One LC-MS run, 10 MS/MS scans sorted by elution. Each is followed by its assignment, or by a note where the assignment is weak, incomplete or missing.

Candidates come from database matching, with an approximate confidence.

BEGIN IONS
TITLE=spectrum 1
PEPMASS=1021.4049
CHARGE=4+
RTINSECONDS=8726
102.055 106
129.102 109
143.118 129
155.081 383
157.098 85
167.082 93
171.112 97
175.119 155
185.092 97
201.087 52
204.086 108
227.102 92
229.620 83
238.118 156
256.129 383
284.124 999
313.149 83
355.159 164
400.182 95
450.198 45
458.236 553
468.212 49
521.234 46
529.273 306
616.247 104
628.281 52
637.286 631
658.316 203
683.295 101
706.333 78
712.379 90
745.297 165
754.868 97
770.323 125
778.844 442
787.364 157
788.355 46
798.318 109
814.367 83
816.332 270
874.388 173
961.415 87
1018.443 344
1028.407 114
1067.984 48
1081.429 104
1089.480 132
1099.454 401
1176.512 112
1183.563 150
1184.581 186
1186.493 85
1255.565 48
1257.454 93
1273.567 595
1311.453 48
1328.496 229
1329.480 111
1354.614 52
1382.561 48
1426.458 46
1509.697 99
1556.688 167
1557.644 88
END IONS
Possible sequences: unidentified

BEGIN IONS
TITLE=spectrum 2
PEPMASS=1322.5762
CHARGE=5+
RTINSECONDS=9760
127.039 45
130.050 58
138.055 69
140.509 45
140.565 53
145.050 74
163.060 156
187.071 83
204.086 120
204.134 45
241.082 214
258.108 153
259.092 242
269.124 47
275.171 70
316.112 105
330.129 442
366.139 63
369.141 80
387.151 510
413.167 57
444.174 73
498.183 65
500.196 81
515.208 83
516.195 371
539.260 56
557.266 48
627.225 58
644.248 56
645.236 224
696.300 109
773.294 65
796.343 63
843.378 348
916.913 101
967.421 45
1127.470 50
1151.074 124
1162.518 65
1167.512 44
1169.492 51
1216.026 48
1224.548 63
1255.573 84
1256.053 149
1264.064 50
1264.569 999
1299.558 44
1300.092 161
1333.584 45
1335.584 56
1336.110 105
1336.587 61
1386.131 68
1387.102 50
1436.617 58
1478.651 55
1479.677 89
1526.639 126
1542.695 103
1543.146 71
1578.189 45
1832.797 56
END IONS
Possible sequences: not identified

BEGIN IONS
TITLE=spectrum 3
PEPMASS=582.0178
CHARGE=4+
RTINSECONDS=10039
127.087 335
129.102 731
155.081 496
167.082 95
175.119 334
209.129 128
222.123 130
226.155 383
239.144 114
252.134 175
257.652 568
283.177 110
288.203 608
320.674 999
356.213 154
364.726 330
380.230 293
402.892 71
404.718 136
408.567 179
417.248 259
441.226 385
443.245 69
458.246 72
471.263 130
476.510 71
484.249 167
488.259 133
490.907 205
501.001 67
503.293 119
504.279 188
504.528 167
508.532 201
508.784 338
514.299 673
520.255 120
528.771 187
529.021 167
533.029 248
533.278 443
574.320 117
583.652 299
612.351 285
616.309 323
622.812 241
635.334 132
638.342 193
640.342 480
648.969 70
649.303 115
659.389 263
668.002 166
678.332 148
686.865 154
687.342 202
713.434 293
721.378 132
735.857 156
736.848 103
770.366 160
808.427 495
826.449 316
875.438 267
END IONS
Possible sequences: unidentified

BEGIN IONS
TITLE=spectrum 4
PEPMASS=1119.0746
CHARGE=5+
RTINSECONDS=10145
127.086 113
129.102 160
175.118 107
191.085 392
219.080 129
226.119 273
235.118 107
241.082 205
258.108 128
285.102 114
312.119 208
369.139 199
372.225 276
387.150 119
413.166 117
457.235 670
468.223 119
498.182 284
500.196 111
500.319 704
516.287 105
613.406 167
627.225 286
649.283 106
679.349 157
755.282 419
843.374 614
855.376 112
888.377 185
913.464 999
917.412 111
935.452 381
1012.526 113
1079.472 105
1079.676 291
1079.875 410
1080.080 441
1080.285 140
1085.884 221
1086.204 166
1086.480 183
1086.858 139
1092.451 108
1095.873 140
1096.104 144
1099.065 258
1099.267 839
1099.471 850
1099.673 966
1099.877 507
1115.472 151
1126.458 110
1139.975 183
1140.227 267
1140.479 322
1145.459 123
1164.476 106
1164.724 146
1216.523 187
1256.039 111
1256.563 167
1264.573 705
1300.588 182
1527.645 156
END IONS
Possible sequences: unidentified

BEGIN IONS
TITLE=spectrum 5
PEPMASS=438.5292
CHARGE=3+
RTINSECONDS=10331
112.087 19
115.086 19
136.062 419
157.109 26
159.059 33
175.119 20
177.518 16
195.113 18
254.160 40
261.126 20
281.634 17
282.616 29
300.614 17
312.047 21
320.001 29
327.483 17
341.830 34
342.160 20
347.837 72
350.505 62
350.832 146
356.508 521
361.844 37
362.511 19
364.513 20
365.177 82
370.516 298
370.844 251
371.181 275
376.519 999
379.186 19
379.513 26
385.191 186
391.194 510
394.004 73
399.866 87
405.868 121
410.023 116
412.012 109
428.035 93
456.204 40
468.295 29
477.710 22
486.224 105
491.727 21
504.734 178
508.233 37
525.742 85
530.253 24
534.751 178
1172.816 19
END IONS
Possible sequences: no peptide assigned

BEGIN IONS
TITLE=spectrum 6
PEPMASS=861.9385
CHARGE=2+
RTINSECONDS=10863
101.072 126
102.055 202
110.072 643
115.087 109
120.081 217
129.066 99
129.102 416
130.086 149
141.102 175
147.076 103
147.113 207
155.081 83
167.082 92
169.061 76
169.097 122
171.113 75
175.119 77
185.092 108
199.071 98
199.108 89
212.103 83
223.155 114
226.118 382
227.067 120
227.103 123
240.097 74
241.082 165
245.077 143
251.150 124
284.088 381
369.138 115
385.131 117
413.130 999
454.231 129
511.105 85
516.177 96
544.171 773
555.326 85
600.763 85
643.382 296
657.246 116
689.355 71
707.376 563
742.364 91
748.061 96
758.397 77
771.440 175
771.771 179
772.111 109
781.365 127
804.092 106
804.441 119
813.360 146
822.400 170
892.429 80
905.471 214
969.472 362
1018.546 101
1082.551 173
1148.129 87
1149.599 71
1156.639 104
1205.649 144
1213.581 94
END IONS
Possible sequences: no reliable match

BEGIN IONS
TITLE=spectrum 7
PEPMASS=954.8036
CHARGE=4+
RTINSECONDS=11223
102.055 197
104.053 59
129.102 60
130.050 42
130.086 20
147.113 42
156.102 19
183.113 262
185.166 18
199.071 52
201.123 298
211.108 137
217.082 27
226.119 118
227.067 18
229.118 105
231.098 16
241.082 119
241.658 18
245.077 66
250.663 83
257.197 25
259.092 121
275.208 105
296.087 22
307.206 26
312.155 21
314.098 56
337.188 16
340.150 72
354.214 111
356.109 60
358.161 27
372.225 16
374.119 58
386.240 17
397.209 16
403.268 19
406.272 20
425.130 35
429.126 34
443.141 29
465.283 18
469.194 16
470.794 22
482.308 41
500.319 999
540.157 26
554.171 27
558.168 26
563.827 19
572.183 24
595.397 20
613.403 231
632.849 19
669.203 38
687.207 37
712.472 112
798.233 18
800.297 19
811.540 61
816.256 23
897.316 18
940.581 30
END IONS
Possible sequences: not identified

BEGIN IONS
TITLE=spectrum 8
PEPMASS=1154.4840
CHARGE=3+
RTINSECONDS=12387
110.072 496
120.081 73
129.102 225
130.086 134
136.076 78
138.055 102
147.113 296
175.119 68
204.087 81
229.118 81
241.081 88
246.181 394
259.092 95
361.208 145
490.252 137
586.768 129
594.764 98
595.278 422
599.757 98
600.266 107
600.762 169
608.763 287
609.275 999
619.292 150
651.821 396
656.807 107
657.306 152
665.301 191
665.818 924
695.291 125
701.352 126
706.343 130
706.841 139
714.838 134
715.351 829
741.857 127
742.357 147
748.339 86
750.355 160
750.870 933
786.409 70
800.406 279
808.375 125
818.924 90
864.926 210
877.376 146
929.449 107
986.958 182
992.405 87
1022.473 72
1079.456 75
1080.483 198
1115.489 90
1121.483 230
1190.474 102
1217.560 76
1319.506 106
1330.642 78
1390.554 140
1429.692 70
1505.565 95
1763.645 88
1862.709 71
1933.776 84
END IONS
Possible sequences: no confident match

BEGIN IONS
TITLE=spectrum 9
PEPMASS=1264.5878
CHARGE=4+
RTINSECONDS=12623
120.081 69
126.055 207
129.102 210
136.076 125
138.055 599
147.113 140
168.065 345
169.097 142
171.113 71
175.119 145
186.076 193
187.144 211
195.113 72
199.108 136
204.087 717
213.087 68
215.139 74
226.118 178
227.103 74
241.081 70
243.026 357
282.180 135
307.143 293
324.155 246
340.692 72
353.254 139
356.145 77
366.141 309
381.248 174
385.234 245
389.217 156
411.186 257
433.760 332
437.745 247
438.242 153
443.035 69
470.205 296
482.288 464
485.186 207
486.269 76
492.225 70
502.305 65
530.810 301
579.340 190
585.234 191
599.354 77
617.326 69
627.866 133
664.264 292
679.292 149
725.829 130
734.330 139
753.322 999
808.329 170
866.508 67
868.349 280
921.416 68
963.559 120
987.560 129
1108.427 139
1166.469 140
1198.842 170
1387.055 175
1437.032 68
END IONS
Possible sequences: no reliable match

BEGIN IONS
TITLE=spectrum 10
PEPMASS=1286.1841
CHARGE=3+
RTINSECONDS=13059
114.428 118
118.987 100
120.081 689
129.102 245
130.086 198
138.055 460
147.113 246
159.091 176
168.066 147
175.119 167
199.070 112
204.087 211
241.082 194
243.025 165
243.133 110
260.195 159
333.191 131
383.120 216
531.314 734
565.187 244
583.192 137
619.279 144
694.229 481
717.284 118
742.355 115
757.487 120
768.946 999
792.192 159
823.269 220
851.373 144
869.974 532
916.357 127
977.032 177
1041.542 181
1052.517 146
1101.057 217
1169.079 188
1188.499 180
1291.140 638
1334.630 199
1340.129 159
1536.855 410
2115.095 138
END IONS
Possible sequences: no reliable match

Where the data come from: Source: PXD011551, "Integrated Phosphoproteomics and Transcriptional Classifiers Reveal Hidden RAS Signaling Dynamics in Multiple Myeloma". The sample under study is from Homo sapiens. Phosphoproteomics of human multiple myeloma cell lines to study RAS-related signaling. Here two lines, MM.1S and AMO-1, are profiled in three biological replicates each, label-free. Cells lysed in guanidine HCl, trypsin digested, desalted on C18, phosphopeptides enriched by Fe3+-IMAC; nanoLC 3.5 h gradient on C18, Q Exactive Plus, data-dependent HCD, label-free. Sample details: health: multiple myeloma; strain: AMO-1; extract: phosphopeptide enrichment (Fe3+-IMAC). Digestion: trypsin. Fragmentation: HCD; instrument: Q Exactive Plus.